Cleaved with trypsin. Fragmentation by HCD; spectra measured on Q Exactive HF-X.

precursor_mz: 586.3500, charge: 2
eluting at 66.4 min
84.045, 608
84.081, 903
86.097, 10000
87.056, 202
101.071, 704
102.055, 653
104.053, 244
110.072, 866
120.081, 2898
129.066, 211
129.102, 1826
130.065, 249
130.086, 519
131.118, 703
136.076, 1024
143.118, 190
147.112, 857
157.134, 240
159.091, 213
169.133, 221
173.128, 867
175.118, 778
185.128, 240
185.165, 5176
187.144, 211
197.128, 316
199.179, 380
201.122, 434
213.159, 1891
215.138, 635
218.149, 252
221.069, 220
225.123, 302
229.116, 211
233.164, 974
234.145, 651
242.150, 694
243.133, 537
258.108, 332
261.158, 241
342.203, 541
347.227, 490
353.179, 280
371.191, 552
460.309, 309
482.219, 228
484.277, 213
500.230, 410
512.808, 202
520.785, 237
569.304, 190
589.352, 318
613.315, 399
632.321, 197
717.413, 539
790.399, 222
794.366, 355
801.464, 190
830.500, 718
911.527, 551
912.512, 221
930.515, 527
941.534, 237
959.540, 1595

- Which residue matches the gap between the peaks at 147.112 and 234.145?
  That is a gap of 87.033, so it matches serine (S) (residue mass 87.032).

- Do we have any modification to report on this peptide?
  Modifications to report: none.

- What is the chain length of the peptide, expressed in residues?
  The peptide is 10 residues long.

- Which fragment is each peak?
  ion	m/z
imm E-H2O	84.045
imm K-NH3	84.081
imm L/I	86.097
imm Q	101.071
imm E	102.055
y1-H2O+	129.102
y1-NH3+	130.086
y1+	147.112
internal IS-CO	173.128
a2+	185.165
internal IS	201.122
b2+	213.159
internal IE-CO	215.138
internal IE-H2O	225.123
y2+	234.145
internal LQ	242.150
internal IE	243.133
internal QE	258.108
b3+	342.203
y3+	347.227
internal ELQ-H2O	353.179
internal ELQ	371.191
y4+	460.309
internal IELQ	484.277
y5+	589.352
y6+	717.413
y7+	830.500
y8-H2O+	941.534
y8+	959.540

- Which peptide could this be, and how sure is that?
  VIELQEIISK (99%)

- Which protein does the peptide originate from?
  Liprin-alpha-1 (PPFIA1, Q13136), residues 252 to 261.